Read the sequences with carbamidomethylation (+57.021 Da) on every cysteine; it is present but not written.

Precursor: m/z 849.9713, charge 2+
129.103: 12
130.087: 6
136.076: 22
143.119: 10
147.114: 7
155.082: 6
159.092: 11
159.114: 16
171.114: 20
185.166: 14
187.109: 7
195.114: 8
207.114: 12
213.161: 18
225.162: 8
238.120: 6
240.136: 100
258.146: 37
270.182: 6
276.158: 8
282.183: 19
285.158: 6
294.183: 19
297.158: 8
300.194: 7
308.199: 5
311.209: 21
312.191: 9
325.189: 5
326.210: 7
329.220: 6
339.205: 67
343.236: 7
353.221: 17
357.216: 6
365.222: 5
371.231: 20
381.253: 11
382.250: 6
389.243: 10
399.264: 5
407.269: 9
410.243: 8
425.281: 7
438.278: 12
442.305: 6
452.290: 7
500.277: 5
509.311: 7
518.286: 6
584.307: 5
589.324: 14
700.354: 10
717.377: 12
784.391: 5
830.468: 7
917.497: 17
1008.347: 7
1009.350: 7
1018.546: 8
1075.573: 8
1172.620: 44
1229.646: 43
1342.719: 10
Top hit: VASVLGPGTSLQAELEK - 0.99
Mods: none; Elemental formula: C74H127N19O26; Share of listed intensity explained: 71%; Bond coverage: 15 of 16; Observed mass: 1697.928 Da; Residues the ladder does not order: V1-A2
Explained peaks: b3-18 = 240.136, b4-18 = 339.205, y11 = 1172.620, y12 = 1229.646, b3 = 258.146, b2 = 171.114, y3-18 = 371.231, internal SVL-18 = 282.183, internal VL = 213.161, y8 = 917.497, internal SV-28 = 159.114, y5 = 589.324, internal VL-28 = 185.166, y6 = 717.377, y1-18 = 129.103, a2 = 143.119, y13 = 1342.719, y6-17 = 700.354, y3 = 389.243, y10 = 1075.573, y2 = 276.158, y9 = 1018.546, internal SV = 187.109, internal SVL = 300.194, y1 = 147.114, b6-18 = 509.311, b5-18 = 452.290, y7 = 830.468, y4 = 518.286, internal GP = 155.082, b4 = 357.216, y1-17 = 130.087, internal VLG = 270.182, a4 = 329.220, internal PGTSLQ = 584.307, y4-18 = 500.277, internal LGPG = 325.189

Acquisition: Taxonomy: Homo sapiens. The data were collected using HCD fragmentation.